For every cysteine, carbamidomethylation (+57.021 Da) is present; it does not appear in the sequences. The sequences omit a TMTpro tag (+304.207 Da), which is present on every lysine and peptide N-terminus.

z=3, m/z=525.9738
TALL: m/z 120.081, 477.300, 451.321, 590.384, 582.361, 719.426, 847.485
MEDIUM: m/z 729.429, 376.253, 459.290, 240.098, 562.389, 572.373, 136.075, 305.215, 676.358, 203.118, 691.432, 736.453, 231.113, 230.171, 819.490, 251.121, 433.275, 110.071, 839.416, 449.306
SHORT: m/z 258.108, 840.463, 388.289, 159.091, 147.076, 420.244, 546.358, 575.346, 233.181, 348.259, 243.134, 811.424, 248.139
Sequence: ATIEQFMK (99%)
Elemental formula: C59[13C]14H120N12[15N]4O19S; Explained intensity: 86%; From protein: BAG family molecular chaperone regulator 1 (BAG1, Q99933); Measured neutral mass: 1574.900 Da
Assigned peaks: 120.081 [Imm-F]; 240.098 [internal EQ-18]; 243.134 [internal IE]; 258.108 [internal EQ]; 305.215 [intact tag]; 348.259 [a1]; 376.253 [b1]; 449.306 [a2]; 451.321 [y1]; 459.290 [b2-18]; 477.300 [b2]; 562.389 [a3]; 572.373 [b3-18]; 582.361 [y2]; 590.384 [b3]; 691.432 [a4]; 719.426 [b4]; 729.429 [y3]; 819.490 [a5]; 840.463 [y4-17]; 847.485 [b5]

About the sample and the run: The sample analysed here came from Homo sapiens. The sample: material: cells. The proteins had been digested by trypsin. Ions fragmented via HCD.